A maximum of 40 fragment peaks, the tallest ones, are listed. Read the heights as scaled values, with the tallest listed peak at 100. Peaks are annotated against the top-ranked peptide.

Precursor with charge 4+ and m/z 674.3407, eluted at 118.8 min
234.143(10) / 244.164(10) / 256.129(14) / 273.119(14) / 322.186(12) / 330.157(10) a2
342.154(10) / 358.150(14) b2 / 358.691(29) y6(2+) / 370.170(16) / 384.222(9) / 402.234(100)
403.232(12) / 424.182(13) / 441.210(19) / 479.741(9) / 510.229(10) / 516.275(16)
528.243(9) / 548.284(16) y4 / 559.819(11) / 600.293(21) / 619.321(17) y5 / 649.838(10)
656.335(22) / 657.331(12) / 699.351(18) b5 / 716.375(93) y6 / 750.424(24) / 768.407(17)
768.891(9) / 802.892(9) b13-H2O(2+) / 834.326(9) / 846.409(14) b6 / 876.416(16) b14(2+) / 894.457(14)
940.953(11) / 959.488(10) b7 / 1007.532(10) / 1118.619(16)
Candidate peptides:
1. H[Carbamidomethyl]YEIVFIVHPDQSEQVPAMIER (long shot, 25%)
2. [Carbamidomethyl]-HYEIVFIVHPDQSEQVPAMIER (long shot, 10%)
3. something else (likely, 65%)
Positional isomers that this scan does not fully resolve.
Precursor neutral mass: 2693.334 Da

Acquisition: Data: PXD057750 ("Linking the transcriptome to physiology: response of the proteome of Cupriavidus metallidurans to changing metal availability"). This sample is of Cupriavidus metallidurans CH34 origin. Sample conditions: medium: Tris-buffered mineral salt medium with sodium gluconate. The digestion used trypsin. How were the spectra acquired? On Orbitrap Exploris 480, using HCD.